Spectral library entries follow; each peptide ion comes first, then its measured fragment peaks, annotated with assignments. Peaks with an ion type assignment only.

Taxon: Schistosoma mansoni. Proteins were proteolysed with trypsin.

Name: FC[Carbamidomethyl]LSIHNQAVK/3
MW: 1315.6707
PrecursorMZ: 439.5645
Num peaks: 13
110.071 23 imm(H)
120.081 100 imm(F)
129.102 25 y1-H2O+
130.086 18 y1-NH3+
133.043 4 imm(C(cam))
147.113 23 y1+
173.128 13 LS-CO internal
183.112 3 LS-H2O internal
201.123 13 LS internal
308.103 3 b2+
559.324 5 y5+
696.378 15 y6+
896.493 3 y8+
Estimated confidence: 99%

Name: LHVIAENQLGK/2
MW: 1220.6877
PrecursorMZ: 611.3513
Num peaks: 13
86.097 55 imm(L/I)
102.055 22 imm(E)
110.071 51 imm(H)
129.102 37 y1-H2O+
130.086 15 y1-NH3+
147.113 22 y1+
204.134 17 y2+
223.155 22 a2+
251.149 100 b2+
350.218 41 b3+
759.399 13 y7+
872.481 23 y8+
971.553 15 y9+
Estimated confidence: 99%